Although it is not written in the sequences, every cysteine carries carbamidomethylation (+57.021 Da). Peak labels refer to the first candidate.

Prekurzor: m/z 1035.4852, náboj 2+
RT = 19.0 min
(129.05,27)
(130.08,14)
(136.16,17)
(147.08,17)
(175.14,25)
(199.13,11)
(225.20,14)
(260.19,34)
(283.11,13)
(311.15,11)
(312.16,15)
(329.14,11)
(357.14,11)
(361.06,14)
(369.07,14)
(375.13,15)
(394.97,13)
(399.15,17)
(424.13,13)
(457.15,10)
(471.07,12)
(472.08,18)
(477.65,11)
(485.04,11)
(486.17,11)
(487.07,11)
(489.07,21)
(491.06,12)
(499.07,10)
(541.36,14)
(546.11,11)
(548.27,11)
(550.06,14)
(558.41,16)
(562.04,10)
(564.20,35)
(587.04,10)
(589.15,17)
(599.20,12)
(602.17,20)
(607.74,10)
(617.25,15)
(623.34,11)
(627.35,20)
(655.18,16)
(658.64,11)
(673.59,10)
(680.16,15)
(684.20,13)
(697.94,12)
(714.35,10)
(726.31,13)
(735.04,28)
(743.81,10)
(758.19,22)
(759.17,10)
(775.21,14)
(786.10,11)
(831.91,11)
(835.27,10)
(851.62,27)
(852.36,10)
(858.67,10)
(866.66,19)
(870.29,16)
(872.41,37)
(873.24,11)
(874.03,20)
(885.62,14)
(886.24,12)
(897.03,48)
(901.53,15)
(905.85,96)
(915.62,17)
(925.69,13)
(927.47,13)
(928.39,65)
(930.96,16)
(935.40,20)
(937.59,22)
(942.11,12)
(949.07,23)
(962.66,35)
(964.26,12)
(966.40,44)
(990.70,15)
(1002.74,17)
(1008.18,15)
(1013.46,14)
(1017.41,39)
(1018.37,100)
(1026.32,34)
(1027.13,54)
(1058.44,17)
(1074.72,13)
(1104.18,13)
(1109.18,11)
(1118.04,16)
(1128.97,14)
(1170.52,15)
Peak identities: y_1 +K 147.08; y_2 +L 260.19; y_3 +D 375.13; y_4 +N 489.07; y_5 +L 602.17; b_3 +SIR 357.14; b_5 +HE 623.34; b_8 +LDD 966.40; b_15²⁺ 905.85; b_16²⁺ +L 962.66; y_1-H2O 129.05; a_3 329.14; precursor-H2O²⁺ 1026.32
Suggested sequence: SIRHELDDEEEDLNDLK
Confidence: almost certain, 99%
Mods: none | Theoretical neutral mass: 2068.9549 Da | Share of listed intensity explained: 20% | Species: Drosophila melanogaster | Precursor neutral mass: 2068.956 Da | Order taken from the database: S1-R3, H4-E5, L6-D8, E9-D12

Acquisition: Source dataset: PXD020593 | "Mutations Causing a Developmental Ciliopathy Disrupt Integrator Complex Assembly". Species in the dataset: Drosophila melanogaster and Homo sapiens. Enzymatic digestion was performed using trypsin. The instrument was Orbitrap Fusion. Low-resolution MS/MS; allow 0.5 m/z on fragment masses.